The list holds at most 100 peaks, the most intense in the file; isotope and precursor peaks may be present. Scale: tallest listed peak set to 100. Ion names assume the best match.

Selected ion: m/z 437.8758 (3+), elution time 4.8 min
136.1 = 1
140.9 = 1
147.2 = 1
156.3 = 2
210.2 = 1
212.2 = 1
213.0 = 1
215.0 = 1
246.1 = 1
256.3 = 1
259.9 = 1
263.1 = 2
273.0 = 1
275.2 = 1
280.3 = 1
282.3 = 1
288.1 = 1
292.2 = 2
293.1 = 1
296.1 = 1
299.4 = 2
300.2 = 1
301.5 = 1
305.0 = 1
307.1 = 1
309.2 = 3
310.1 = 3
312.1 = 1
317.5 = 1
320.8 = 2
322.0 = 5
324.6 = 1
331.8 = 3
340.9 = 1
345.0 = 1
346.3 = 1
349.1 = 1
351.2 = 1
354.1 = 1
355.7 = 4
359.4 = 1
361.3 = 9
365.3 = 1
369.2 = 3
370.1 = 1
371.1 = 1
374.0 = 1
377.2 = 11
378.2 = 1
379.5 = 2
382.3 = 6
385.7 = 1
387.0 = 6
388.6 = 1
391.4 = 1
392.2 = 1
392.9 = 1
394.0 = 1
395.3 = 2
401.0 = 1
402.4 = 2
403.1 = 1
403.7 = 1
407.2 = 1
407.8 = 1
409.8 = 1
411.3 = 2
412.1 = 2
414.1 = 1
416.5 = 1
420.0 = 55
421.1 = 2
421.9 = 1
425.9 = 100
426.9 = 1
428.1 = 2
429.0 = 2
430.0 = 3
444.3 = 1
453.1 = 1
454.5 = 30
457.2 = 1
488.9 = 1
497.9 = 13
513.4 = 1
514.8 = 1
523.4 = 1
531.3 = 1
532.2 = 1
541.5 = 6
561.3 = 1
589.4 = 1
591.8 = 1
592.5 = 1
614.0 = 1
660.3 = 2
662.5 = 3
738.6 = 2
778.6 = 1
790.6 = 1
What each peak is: 331.8 -> y7++, 361.3 -> y12+++, 377.2 -> a4, 382.3 -> y8++, 425.9 -> y9++, 454.5 -> y10++, 497.9 -> y11++, 541.5 -> y12++, 662.5 -> y7
Putative peptide: ETSSGSTGTSGGKR (very likely)
Chemical formula: C49H86N18O24
Error: -0.5 ppm
Matched intensity: 53%
Backbone bonds with an ion: 6 of 13
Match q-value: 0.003
Observed mass: 1310.606 Da
Residues the ladder does not order: E1-T2, G8-R14

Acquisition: The material is from Verticillium longisporum. The digestion used trypsin. MS/MS on LTQ Orbitrap Velos, fragmentation by CID. Fragment tolerance: 0.5 m/z.